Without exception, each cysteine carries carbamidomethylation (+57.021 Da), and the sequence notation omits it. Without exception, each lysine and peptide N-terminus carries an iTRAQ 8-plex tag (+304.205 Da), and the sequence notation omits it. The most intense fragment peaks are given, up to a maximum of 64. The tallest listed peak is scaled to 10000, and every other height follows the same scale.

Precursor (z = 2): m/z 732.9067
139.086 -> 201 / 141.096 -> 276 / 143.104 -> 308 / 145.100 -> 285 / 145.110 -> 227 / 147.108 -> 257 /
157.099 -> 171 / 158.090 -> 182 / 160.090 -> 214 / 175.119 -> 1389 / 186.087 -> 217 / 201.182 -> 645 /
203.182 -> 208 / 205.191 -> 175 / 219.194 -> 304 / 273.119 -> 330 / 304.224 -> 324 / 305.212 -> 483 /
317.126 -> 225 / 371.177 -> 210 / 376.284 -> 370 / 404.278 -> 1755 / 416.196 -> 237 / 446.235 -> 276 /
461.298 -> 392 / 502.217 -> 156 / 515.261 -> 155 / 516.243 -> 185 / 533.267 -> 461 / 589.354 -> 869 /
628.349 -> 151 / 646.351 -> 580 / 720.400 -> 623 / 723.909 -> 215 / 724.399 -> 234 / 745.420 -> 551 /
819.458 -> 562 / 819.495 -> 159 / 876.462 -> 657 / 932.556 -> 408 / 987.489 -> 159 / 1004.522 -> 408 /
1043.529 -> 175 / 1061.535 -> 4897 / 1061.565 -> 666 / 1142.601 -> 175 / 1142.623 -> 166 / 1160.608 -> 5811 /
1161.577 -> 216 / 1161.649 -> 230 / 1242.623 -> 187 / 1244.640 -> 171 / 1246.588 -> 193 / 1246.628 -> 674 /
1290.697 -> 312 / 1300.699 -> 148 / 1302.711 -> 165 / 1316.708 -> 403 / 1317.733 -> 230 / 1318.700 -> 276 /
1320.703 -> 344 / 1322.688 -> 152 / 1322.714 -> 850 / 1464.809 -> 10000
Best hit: VGQMVISGVDR (prob. 0.99)
Modifications: only the fixed ones
Precursor error: -5.8 ppm
Bonds covered: 8 of 10
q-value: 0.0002
Source protein: Perilipin-3 (Plin3, Q9DBG5)
Location: 185-195
Species: Mus musculus
Interpreted peaks:
m/z 158.090: y1-17
m/z 175.119: y1
m/z 273.119: y2-17
m/z 305.212: cleaved tag
m/z 317.126: int(GQM)
m/z 376.284: a1
m/z 404.278: b1
m/z 416.196: int(GQMV)
m/z 446.235: y4
m/z 461.298: b2
m/z 515.261: y5-18
m/z 516.243: y5-17
m/z 533.267: y5
m/z 589.354: b3
m/z 628.349: y6-18
m/z 646.351: y6
m/z 720.400: b4
m/z 723.909: p-18^2+
m/z 724.399: p-17^2+
m/z 745.420: y7
m/z 819.458: b5
m/z 876.462: y8
m/z 932.556: b6
m/z 987.489: y9-17
m/z 1004.522: y9
m/z 1043.529: y10-18
m/z 1061.535: y10
m/z 1290.697: b10
m/z 1464.809: p

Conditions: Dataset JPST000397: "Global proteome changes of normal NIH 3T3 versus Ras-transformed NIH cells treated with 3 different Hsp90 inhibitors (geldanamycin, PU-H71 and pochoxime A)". Species of origin: Mus musculus. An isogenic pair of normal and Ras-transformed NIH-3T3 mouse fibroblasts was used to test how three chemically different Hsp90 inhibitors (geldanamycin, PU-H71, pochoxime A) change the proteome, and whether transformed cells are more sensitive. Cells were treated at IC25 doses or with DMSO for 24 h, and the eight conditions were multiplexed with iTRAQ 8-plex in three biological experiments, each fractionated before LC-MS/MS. Recorded for this sample: material: cultured fibroblast cells; time: 24 h treatment; medium: DMEM with 10% fetal bovine serum; mixed in run: normal NIH-3T3 and Ras-transformed NIH-3T3 cells treated with vehicle (DMSO), geldanamycin, PU-H71 or pochoxime A. Protease used: trypsin. Data acquired on TripleTOF 5600.